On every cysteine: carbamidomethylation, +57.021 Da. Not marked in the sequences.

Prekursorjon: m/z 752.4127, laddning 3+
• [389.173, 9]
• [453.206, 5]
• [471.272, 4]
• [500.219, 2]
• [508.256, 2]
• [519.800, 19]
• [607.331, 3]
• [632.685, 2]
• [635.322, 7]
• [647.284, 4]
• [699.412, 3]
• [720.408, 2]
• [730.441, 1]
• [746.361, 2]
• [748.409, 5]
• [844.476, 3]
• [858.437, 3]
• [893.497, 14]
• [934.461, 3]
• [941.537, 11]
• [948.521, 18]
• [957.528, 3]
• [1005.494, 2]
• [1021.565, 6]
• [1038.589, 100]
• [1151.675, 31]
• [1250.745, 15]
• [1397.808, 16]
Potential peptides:
  AGNVQPYQFVLPPNWKQLR (prob. 0.99)
Formula: C106H159N29O26 | Theoretical neutral mass: 2254.2011 Da | Explained intensity: 83% | Protein match: PsbP domain-containing protein 6, chloroplastic (PPD6, Q9LXX5) | Organism: Arabidopsis thaliana | Neutral mass: 2254.216 Da | Stretches of unproven order: A1-V4, P6-Q8, W15-R19
What each peak is: b5-NH3+ = 453.206 | y7++ = 471.272 | y8++ = 519.800 | internal PYQFV = 635.322 | y11++ = 699.412 | y5+ = 730.441 | internal PYQFVL = 748.409 | y6+ = 844.476 | y14++ = 893.497 | y7+ = 941.537 | y15++ = 957.528 | b9+ = 1005.494 | y8-NH3+ = 1021.565 | y8+ = 1038.589 | y9+ = 1151.675 | y10+ = 1250.745 | y11+ = 1397.808

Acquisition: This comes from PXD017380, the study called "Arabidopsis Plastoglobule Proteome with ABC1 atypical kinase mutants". Sample organism: Arabidopsis thaliana. Recorded for this sample: strain: Col-0; time: 2.5 weeks growth; medium: soil, 16 hour photoperiod. The peptides come from proteins digested with trypsin. MS used: Q Exactive.